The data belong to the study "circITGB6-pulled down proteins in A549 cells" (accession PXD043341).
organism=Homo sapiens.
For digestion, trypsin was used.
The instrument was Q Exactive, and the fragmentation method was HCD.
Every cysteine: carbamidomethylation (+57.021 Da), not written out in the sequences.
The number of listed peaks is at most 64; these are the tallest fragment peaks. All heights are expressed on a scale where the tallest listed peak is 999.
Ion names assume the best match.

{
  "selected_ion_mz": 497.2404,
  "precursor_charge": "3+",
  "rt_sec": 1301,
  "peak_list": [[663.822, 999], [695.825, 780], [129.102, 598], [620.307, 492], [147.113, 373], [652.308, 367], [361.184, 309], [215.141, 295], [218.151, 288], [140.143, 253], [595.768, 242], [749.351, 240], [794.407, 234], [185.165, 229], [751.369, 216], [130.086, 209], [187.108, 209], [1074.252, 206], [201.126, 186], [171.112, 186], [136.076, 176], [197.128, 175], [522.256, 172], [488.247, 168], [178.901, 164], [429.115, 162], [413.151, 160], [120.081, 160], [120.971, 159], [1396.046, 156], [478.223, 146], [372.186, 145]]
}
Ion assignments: {"361.184": "y3", "595.768": "y10++", "652.308": "y11++", "695.825": "y12++", "187.108": "b2", "620.307": "y11-CH4SO++", "663.822": "y12-CH4SO++"}
Likeliest peptide: VSLM(+15.99)RPQEGDEGR
Confidence: probable, 90%
Modifications: oxidation on M4; Chemical formula: C59H100N20O23S; Precursor error: +0.2 ppm; Cleavages seen: 4 of 12; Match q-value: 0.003; Organism: Homo sapiens; Neutral mass: 1488.699 Da